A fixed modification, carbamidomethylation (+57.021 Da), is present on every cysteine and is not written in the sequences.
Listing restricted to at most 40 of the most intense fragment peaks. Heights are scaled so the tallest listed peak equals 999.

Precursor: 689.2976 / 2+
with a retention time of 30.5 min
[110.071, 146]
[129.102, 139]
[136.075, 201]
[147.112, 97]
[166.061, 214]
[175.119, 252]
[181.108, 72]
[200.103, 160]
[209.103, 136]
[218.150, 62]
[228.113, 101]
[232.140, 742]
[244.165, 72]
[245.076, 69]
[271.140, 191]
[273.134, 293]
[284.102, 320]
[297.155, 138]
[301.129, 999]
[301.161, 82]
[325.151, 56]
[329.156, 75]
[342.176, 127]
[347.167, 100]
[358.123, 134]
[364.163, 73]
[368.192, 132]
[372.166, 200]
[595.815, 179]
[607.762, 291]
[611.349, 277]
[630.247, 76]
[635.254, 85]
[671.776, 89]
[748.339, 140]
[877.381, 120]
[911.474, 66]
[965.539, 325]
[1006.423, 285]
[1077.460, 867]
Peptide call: YHAEEIQCN(+0.98)GR
Reliability: confident, 99%
Modified residues: deamidation on N9
Theoretical neutral mass: 1376.5779 Da
Mass error: +2.0 ppm
Intensity explained: 62%
From protein: Cysteine and glycine-rich protein 3 (CSRP3, P50461)
Residues: 18-28
Identified fragments: 110.071 imm(H); 136.075 imm(Y); 175.119 y1; 181.108 int(HA-28); 209.103 int(HA); 232.140 y2; 273.134 a2; 301.129 b2; 329.156 y3-18; 347.167 y3; 372.166 b3; 607.762 y10(2+); 630.247 b5; 635.254 y5; 748.339 y6; 877.381 y7; 1006.423 y8; 1077.460 y9

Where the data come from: The sample analysed here came from Homo sapiens. The sample: clinical group: histologically normal; time: adult; material: heart; extract: SDS-PAGE gel protein fractionation; method: gel fractionation, LTQ Orbitrap Elite; fraction: 18. Fragmentation was carried out by HCD.